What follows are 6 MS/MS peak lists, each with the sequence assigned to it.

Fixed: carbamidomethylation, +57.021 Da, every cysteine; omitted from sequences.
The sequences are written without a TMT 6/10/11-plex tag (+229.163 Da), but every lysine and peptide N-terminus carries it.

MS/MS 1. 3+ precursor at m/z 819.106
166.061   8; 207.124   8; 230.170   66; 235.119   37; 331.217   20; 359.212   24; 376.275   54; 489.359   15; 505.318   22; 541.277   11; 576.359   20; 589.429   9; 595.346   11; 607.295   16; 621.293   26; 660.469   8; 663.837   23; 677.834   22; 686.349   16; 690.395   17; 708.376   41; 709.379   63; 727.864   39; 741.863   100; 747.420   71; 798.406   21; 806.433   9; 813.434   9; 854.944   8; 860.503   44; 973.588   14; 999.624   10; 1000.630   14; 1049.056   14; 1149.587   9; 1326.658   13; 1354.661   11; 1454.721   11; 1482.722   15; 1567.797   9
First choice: EPRPNEECLQILGNAEK
Assignment confidence: almost certain
Competing matches: none
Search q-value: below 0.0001
Assigned peaks: y1 at 376.275, y2 at 505.318, y3 at 576.359, y4 at 690.395, y5 at 747.420, y6 at 860.503, y7 at 973.588, y16++ at 1049.056, b1 at 359.212, b7++ at 541.277, b8++ at 621.293, b9 at 1354.661, b9++ at 677.834, b10 at 1482.722, b10++ at 741.863, b11++ at 798.406, b12++ at 854.944, b3-NH3 at 595.346, b5-NH3 at 806.433, a1 at 331.217, a9 at 1326.658, a10 at 1454.721, prec-NH3+++ at 813.434, intact tag at 230.170

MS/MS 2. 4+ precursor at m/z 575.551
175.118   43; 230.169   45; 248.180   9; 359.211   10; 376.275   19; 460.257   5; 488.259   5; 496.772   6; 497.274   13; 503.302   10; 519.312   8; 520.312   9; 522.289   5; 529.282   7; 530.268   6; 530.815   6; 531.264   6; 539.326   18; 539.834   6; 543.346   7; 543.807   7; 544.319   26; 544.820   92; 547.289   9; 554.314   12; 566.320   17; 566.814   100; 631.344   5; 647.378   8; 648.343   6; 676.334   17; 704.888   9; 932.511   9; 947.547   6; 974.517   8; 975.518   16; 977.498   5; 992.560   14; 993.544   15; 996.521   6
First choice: ETSESQDSEKENTK
Assignment confidence: highly likely
Competing matches: none
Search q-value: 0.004
Assigned peaks: y1 at 376.275, y7++ at 647.378, y8++ at 704.888, b1 at 359.211, b2 at 460.257, b3 at 547.289, b4 at 676.334, y5-NH3++ at 530.815, b3-H2O at 529.282, a4 at 648.343, intact tag at 230.169

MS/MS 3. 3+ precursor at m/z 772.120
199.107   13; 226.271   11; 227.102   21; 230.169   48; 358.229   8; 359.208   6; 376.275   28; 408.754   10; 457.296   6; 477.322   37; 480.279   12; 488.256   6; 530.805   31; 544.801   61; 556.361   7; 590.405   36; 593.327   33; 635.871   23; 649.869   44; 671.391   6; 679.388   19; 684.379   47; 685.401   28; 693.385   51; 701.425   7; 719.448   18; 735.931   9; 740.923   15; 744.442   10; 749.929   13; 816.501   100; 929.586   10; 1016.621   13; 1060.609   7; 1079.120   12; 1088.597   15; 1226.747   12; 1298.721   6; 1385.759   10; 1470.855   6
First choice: EEKNEPLSLPELTK
Assignment confidence: almost certain
Competing matches: none
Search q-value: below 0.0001
Assigned peaks: y1 at 376.275, y2 at 477.322, y3 at 590.405, y4 at 719.448, y5 at 816.501, y5++ at 408.754, y6 at 929.586, y7 at 1016.621, y9 at 1226.747, b1 at 359.208, b2 at 488.256, b4++ at 480.279, b5 at 1088.597, b5++ at 544.801, b6++ at 593.327, b7 at 1298.721, b7++ at 649.869, b8 at 1385.759, b8++ at 693.385, b9++ at 749.929, b8-H2O++ at 684.379, b9-H2O++ at 740.923, internal EP-CO at 199.107, internal EP at 227.102, intact tag at 230.169

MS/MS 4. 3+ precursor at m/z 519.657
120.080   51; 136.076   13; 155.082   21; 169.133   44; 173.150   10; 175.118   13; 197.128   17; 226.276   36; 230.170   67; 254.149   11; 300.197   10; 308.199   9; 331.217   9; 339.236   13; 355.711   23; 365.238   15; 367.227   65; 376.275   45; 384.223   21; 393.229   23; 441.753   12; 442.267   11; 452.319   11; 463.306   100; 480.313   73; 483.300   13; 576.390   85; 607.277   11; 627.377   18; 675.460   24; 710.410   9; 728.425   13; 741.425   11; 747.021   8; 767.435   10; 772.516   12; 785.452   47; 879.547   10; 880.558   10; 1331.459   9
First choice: HLFTGPVLSK
Assignment confidence: almost certain
Competing matches: none
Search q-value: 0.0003
Assigned peaks: y1 at 376.275, y2 at 463.306, y3 at 576.390, y4 at 675.460, y5 at 772.516, b1 at 367.227, b2 at 480.313, b3 at 627.377, b4 at 728.425, b5 at 785.452, b5++ at 393.229, b6++ at 441.753, b4-H2O at 710.410, b4-H2O++ at 355.711, b5-H2O at 767.435, b5-H2O++ at 384.223, a1 at 339.236, a2 at 452.319, internal GP at 155.082, internal PV-CO at 169.133, internal PV at 197.128, internal GPV at 254.149, imm F at 120.080, intact tag at 230.170

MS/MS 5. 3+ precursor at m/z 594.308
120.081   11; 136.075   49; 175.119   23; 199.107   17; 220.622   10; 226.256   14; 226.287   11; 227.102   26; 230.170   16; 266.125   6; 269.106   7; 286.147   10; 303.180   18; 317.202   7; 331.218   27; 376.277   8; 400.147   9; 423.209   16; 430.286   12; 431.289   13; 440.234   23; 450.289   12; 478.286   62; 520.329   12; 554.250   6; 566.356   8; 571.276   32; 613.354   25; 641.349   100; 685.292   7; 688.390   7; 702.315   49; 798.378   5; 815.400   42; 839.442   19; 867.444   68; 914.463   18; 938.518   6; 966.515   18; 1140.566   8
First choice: TFYPEVLMMHQR
Assignment confidence: almost certain
Competing matches: none
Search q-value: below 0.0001
Assigned peaks: y1 at 175.119, y2 at 303.180, y3 at 440.234, y3++ at 220.622, y4 at 571.276, y5 at 702.315, y6 at 815.400, y7 at 914.463, y9 at 1140.566, b1 at 331.218, b2 at 478.286, b3 at 641.349, b5 at 867.444, b6 at 966.515, y3-NH3 at 423.209, y4-NH3 at 554.250, y5-NH3 at 685.292, y6-NH3 at 798.378, a2 at 450.289, a3 at 613.354, a6 at 938.518, internal PE-CO at 199.107, internal PE at 227.102, internal HQ at 266.125, internal MH at 269.106, internal MMH at 400.147, imm F at 120.081, imm Y at 136.075, intact tag at 230.170

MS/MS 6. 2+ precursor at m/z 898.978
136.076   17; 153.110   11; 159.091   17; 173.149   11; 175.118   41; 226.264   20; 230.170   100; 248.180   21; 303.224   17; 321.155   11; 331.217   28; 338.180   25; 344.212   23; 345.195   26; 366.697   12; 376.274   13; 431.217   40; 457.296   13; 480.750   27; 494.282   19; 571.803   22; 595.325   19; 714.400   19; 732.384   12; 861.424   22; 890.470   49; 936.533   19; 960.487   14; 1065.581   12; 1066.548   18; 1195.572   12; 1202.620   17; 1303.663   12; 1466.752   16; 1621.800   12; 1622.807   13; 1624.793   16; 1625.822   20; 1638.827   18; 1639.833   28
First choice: TYTHEVVTLWYR
Assignment confidence: almost certain
Competing matches: none
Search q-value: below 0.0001
Assigned peaks: y1 at 175.118, y2 at 338.180, y7 at 936.533, y8 at 1065.581, y9 at 1202.620, y10 at 1303.663, y11 at 1466.752, b1 at 331.217, b2 at 494.282, b3 at 595.325, b4 at 732.384, b5 at 861.424, b6 at 960.487, b6++ at 480.750, b11 at 1622.807, y2-NH3 at 321.155, b8-H2O++ at 571.803, a1 at 303.224, prec-NH3++ at 890.470, imm Y at 136.076, imm W at 159.091, intact tag at 230.170

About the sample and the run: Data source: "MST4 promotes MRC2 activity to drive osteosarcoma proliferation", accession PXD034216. The sample was sourced from Homo sapiens. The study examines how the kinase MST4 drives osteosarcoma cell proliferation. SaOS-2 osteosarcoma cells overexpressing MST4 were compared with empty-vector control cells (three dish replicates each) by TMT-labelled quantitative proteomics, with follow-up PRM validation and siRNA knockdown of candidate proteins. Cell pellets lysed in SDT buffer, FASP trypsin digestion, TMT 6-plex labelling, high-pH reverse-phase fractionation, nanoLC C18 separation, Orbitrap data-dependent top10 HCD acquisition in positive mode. Conditions of this sample: strain: SaOS-2; material: osteosarcoma cells; tmt mix: MST4 overexpression and empty vector control, three replicates each. The peptides come from proteins digested with trypsin. Spectra were acquired by HCD fragmentation; the instrument was Orbitrap Fusion.